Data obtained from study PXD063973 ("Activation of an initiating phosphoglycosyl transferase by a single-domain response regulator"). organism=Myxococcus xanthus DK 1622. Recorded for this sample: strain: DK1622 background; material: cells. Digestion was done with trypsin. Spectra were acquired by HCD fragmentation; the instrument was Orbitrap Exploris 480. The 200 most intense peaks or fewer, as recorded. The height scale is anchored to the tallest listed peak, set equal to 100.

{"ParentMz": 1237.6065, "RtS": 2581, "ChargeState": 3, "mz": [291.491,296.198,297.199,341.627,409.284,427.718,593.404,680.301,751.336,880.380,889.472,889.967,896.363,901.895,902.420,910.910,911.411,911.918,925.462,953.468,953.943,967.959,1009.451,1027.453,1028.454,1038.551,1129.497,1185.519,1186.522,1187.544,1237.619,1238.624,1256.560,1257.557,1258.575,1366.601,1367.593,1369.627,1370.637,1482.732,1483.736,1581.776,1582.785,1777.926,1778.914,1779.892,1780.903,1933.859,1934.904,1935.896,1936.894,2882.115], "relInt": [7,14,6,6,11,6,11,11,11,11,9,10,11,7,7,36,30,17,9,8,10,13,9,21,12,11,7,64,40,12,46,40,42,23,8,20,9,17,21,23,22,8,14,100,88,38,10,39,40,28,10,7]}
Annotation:
680.301 → y5
751.336 → y6
880.380 → y7
1027.453 → y8
1185.519 → y10
1256.560 → y11
1369.627 → y12
1482.732 → y13
1581.776 → y14
1777.926 → y16
889.472 → y16^2
1038.551 → y19^2
896.363 → b8
1366.601 → b12
910.910 → b17^2
1933.859 → b18
1009.451 → y8-18
901.895 → b17-18^2
296.198 → internal-PVV
409.284 → internal-IPVV
593.404 → internal-PVVLLA
297.199 → internal-PVV+i
889.967 → y16^2+i
911.411 → b17^2+i
911.918 → b17^2+2i
1028.454 → y8+i
1186.522 → y10+i
1257.557 → y11+i
1367.593 → b12+i
1370.637 → y12+i
1483.736 → y13+i
1582.785 → y14+i
Top candidate: SGYEVC(cam)EALKNDPATQGIPVVLLAGTFEAFDENR 90%
Modifications: carbamidomethylation on C6
Chemical formula: C163H252N42O55S
Precursor error: +1.2 ppm
Matched intensity: 63%
Backbone bonds with an ion: 14 of 33
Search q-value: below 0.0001
From protein: Response regulator (MXAN_4461, Q1D3Z1)
Residues: 60-93
Neutral mass: 3709.798 Da
Order not shown by the fragments: S1-A8, L9-D12, P13-T15, Q16-G17, P19-V20, G25-T26, F30-R34